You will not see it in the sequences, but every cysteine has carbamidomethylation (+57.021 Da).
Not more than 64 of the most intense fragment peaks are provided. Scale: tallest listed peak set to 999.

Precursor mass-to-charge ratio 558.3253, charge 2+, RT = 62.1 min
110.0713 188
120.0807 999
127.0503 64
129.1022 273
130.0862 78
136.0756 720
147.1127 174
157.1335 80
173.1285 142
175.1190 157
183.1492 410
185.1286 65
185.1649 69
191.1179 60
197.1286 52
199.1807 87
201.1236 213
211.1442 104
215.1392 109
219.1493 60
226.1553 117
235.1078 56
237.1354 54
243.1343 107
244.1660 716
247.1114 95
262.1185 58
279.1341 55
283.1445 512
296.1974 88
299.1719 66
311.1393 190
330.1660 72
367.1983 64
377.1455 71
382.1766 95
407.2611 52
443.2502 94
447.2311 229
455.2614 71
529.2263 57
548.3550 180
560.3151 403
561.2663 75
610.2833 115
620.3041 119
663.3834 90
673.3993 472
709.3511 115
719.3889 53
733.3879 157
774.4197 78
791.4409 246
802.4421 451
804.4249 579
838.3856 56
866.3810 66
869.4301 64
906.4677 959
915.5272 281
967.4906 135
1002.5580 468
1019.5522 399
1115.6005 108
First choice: ISLELLSQGR
Confidence in the match: possible
Not ruled out: ISLEILSQGR (possible)
Leucine and isoleucine cannot be told apart here.
Precursor neutral mass: 1114.636 Da
Annotated peaks (top candidate):
110.0713 188 ?
120.0807 999 ?
127.0503 64 ?
129.1022 273 ?
130.0862 78 ?
136.0756 720 ?
147.1127 174 ?
157.1335 80 ?
173.1285 142 a2
175.1190 157 y1
183.1492 410 ?
185.1286 65 ?
185.1649 69 ?
191.1179 60 ?
197.1286 52 ?
199.1807 87 ?
201.1236 213 b2
211.1442 104 ?
215.1392 109 ?
219.1493 60 ?
226.1553 117 ?
235.1078 56 ?
237.1354 54 ?
243.1343 107 ?
244.1660 716 ?
247.1114 95 ?
262.1185 58 ?
279.1341 55 ?
283.1445 512 ?
296.1974 88 b3-H2O
299.1719 66 ?
311.1393 190 ?
330.1660 72 SLE internal
367.1983 64 ?
377.1455 71 ?
382.1766 95 ?
407.2611 52 ?
443.2502 94 b4
447.2311 229 y4
455.2614 71 ?
529.2263 57 ?
548.3550 180 ?
560.3151 403 y5
561.2663 75 ?
610.2833 115 ?
620.3041 119 ?
663.3834 90 ?
673.3993 472 y6
709.3511 115 ?
719.3889 53 ?
733.3879 157 ?
774.4197 78 ?
791.4409 246 ?
802.4421 451 y7
804.4249 579 ?
838.3856 56 ?
866.3810 66 ?
869.4301 64 ?
906.4677 959 ?
915.5272 281 y8
967.4906 135 ?
1002.5580 468 y9
1019.5522 399 ?
1115.6005 108 ?

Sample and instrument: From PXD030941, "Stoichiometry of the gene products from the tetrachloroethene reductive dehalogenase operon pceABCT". Enzymatic digestion was performed using trypsin. Instrument = Orbitrap Exploris 480.